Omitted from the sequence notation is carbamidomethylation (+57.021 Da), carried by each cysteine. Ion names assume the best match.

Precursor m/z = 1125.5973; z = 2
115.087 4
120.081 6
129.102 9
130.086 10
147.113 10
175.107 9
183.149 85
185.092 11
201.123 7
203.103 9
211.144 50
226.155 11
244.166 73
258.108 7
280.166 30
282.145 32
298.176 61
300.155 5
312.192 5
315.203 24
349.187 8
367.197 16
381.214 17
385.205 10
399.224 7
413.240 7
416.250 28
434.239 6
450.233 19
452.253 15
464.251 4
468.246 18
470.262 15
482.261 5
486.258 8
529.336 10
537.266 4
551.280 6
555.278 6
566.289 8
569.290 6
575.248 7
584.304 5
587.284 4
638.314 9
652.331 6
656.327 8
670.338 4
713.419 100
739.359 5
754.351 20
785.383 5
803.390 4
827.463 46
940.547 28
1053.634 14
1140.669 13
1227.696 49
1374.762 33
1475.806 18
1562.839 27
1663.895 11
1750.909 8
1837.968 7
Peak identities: y1 at 147.113, y2 at 244.166, y3 at 315.203, y4 at 416.250, y5 at 529.336, y7 at 713.419, y8 at 827.463, y9 at 940.547, y10 at 1053.634, y11 at 1140.669, y12 at 1227.696, y13 at 1374.762, y14 at 1475.806, y15 at 1562.839, y16 at 1663.895, y17 at 1750.909, y18 at 1837.968, b2 at 203.103, b3 at 300.155, b4 at 413.240, y1-18 at 129.102, y1-17 at 130.086, y2-18 at 226.155, y3-17 at 298.176, y4-17 at 399.224, b2-18 at 185.092, b3-18 at 282.145, b5-18 at 482.261, b6-18 at 569.290, b7-18 at 670.338, a2 at 175.107, internal PI-28 at 183.149, internal IS at 201.123, internal PI at 211.144, internal TPI at 312.192, internal PISS at 385.205, internal PSLTA at 470.262, internal PISST at 486.258, immonium F at 120.081
Call: TTPISSTSTFSSLLNPSLTAPK (confidence 99%)
Modifications: none | Formula: C99H164N24O35 | Intensity explained: 78% | Cleavages seen: 19 of 21 | Neutral mass: 2249.180 Da

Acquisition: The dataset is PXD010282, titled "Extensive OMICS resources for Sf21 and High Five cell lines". Organisms in this study: Spodoptera frugiperda and Trichoplusia ni. Recorded for this sample: strain: Sf21; material: cells; extract: tryptic peptides, high pH reversed-phase prefractionated; method: MaxQuant Andromeda peak list, HCD FTMS. Protease: trypsin. The peak lists were processed by MaxQuant, which moves fragments of known charge to their 1+ m/z.